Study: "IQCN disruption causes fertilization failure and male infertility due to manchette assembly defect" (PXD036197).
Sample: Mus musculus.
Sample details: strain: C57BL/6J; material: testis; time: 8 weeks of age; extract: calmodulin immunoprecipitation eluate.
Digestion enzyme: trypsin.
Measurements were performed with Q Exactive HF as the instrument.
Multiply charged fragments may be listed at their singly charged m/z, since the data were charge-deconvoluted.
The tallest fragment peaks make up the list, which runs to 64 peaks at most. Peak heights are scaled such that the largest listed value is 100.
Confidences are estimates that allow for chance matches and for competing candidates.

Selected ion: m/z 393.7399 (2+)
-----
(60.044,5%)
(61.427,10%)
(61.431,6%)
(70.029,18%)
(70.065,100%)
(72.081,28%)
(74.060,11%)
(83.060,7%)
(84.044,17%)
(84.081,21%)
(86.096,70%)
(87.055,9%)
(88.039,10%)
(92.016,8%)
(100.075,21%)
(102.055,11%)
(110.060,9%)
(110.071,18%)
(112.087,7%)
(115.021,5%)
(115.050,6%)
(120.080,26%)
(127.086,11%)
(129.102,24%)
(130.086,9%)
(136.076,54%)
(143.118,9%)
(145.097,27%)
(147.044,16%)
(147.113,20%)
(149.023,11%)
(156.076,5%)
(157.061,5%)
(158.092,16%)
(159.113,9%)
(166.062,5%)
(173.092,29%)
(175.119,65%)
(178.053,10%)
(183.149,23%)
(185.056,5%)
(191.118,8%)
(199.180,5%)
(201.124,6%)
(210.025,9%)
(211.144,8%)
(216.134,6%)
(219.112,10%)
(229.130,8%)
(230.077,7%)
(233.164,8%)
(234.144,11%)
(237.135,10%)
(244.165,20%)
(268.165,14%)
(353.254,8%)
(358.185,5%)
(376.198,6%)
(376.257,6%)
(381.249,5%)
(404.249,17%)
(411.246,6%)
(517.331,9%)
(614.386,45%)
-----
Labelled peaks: immonium S at 60.044 | immonium P at 70.065 | immonium T at 74.060 | immonium K-NH3 at 84.081 | immonium L/I at 86.096 | y1-H2O at 129.102 | y1-NH3 at 130.086 | a2 at 145.097 | y1 at 147.113 | b2 at 173.092 | y2-H2O at 216.134 | y2 at 234.144 | internal PLG at 268.165 | internal PLGI at 381.249 | y4 at 404.249 | y5 at 517.331 | y6 at 614.386
Candidate: ATPLGISK
ID confidence: confident
Chemical formula: C35H63N9O11 | Monoisotopic mass: 785.4647 Da | Precursor mass error: +0.7 ppm | Share of listed intensity explained: 42% | Cleavages seen: 5 of 7 | Species: Mus musculus | Precursor neutral mass: 785.465 Da | Stretches of unproven order: A1-T2, G5-I6